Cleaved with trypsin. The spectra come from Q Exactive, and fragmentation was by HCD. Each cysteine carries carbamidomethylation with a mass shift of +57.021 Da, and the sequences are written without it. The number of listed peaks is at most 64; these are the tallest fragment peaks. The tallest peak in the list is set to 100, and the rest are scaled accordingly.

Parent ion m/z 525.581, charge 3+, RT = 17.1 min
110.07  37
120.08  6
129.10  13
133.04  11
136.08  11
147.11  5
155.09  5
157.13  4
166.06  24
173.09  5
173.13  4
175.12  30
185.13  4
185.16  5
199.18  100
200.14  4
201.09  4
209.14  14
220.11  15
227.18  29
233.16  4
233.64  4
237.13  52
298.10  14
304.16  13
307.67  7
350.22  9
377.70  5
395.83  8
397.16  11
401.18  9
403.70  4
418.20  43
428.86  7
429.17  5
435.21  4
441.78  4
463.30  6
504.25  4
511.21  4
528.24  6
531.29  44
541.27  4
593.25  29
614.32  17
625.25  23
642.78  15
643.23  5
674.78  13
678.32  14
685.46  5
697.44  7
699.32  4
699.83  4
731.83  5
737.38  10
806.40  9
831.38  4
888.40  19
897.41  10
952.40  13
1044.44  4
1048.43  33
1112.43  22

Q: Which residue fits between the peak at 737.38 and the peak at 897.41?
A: Observed 160.03, residue mass 160.03, matched to cysteine (C) with carbamidomethylation.

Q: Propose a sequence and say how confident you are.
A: LIVHCGGCM(+15.99)LNER
Confidence in the match: 99%

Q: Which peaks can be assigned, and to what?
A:
110.07  H immonium
133.04  C(cam) immonium
175.12  y1
199.18  a2
209.14  internal VH-CO
227.18  b2
237.13  internal VH
298.10  internal HC
304.16  y2
350.22  internal IVH
397.16  internal VHC
401.18  y3-NH3
418.20  y3
463.30  b4
504.25  precursor-CH4SO^3+
531.29  y4
593.25  y10-CH4SO^2+
614.32  y5-CH4SO
625.25  y10^2+
642.78  y11-CH4SO^2+
674.78  y11^2+
678.32  y5
737.38  b7
831.38  y7-CH4SO
888.40  y8-CH4SO
897.41  b8
952.40  y8
1044.44  b9
1048.43  y9-CH4SO
1112.43  y9

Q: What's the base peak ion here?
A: The signal at m/z 199.18 corresponds to a2, namely the first 2 residues (LI), charge 1+, minus CO.